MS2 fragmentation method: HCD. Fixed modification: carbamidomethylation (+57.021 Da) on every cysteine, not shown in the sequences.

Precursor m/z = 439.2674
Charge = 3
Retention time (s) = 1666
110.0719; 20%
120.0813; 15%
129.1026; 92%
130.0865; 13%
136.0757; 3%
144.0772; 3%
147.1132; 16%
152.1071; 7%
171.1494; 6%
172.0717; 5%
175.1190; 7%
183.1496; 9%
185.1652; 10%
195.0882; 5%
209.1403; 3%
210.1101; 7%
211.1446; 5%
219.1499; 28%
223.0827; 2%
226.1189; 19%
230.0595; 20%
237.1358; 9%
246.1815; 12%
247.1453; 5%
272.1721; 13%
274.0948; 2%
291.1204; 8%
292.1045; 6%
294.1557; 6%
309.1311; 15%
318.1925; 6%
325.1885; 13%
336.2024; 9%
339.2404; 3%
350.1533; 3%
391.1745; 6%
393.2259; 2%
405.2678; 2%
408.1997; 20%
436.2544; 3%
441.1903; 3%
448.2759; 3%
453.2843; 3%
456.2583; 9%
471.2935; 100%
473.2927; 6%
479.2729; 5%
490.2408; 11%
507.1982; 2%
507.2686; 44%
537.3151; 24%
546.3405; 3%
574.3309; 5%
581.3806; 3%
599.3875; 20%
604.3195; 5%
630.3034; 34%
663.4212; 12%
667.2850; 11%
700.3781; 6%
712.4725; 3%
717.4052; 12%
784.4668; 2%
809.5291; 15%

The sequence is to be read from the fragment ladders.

The precursor, m/z 439.2674 with charge state 3+, has neutral mass 1314.780 Da.

Start at 19.018 (water plus a proton) and follow the y series from the C-terminus:
y1 147.1132: +128.0954 = K
y2 246.1815: +99.0683 = V
y4 471.2935: +225.1120 = possibly P + Q
y5 599.3875: +128.0940 = K
y6 712.4725: +113.0850 = L/I
y7 809.5291: +97.0566 = P
Subtract the last y ion from the whole peptide (MH+): 506.26 = unidentified residues

With a proton (1.007) as the starting point, the b ladder from the N-terminus reads:
b2 172.0717: +171.0644 = possibly G + N
b3 309.1311: +137.0594 = H
b4 408.1997: +99.0686 = V
b5 507.2686: +99.0689 = V
b6 604.3195: +97.0509 = P
b7 717.4052: +113.0857 = L/I

Putting the steps together: {171.0644}HVVPLK{225.1120}VK. This is not a full sequence. L = Leu or Ile.

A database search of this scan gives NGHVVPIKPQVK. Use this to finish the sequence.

171.0644 Da is NG, whose residues add up to 171.064.
225.1120 Da is PQ, whose residues add up to 225.111.
Its calculated mass is 1314.777 Da, and the precursor gives 1314.780.

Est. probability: 99%
Assignments: [(110.07, "imm. H"), (129.10, "y_1-H2O"), (130.09, "y_1-NH3"), (144.08, "a_2"), (147.11, "y_1"), (172.07, "b_2"), (183.15, "internal PI-CO"), (195.09, "internal GH"), (209.14, "internal HV-CO"), (211.14, "internal PI"), (226.12, "internal PQ"), (237.14, "internal HV"), (246.18, "y_2"), (291.12, "b_3-H2O"), (292.10, "b_3-NH3"), (294.16, "internal GHV"), (309.13, "b_3"), (325.19, "internal PQV"), (336.20, "internal HVV"), (339.24, "internal PIK"), (391.17, "b_4-NH3"), (393.23, "internal GHVV"), (405.27, "y_7^2"), (408.20, "b_4"), (453.28, "y_4-H2O"), (471.29, "y_4"), (479.27, "a_5"), (490.24, "b_5-NH3"), (507.27, "b_5"), (599.39, "y_5"), (604.32, "b_6"), (663.42, "internal PIKPQV"), (700.38, "b_7-NH3"), (712.47, "y_6"), (717.41, "b_7"), (809.53, "y_7")]